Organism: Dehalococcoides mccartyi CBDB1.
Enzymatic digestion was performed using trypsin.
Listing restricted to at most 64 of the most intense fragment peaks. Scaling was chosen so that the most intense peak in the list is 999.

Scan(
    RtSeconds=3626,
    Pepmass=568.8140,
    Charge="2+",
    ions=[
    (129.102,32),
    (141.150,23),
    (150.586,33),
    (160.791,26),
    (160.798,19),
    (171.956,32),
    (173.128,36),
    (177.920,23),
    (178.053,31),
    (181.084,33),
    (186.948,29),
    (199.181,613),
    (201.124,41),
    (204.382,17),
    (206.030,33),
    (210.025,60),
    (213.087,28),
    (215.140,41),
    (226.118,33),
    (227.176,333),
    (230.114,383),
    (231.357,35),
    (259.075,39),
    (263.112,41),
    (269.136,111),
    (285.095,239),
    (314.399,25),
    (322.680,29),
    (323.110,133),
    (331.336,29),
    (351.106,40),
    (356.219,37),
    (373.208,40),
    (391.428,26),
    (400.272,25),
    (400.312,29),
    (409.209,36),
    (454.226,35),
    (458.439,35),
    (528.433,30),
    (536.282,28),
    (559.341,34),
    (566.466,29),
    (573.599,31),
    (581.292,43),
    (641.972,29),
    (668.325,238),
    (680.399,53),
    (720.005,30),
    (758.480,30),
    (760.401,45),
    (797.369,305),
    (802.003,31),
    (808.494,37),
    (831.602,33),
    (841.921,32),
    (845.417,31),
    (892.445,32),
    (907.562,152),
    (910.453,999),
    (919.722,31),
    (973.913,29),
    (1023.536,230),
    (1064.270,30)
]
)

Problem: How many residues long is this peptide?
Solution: 10 residues in total.

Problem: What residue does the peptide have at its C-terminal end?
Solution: It is lysine (K).

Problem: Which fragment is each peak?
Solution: 409.209 -> y3 +FDK | 581.292 -> y5 +AT | 668.325 -> y6 +S | 797.369 -> y7 +E | 910.453 -> y8 +L | 1023.536 -> y9 +L | 227.176 -> b2 +IL | 129.102 -> y1-H2O | 892.445 -> y8-H2O | 199.181 -> a2 | 356.219 -> int. LLE

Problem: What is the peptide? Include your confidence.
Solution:
* ILLESATFDK | 0.99

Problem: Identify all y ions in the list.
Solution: y3, y5, y6, y7, y8 and y9.

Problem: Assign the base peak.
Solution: The ion at m/z 910.453 is y8, corresponding to the last 8 residues (LESATFDK), charge 1+.

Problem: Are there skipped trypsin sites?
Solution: Count: 0.